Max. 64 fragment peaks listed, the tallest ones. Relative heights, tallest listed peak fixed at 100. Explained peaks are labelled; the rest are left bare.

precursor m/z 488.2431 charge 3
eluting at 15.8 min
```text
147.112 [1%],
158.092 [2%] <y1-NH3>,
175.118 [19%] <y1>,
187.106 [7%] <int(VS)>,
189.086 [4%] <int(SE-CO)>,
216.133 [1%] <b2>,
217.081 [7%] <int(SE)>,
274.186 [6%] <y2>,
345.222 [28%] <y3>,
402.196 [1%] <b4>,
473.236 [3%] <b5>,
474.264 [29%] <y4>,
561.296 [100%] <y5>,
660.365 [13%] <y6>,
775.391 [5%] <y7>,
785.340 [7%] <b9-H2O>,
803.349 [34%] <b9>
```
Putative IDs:
- SKGEAGTGDVSEAVR | 99%
Modified residues: none
Formula: C58H99N19O25
Calculated monoisotopic mass: 1461.7059 Da
Explained intensity: 100%
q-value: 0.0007
Order not fixed by the main ion series: S1-K2, G3-E4, G6-G8

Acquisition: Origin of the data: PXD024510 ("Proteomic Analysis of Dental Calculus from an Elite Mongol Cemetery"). Recorded for this sample: organism: Homo sapiens; material: dental calculus (archaeological); extract: SP3 protein extraction, trypsin digest. Peptides were generated by digestion with trypsin. Measured on Q Exactive.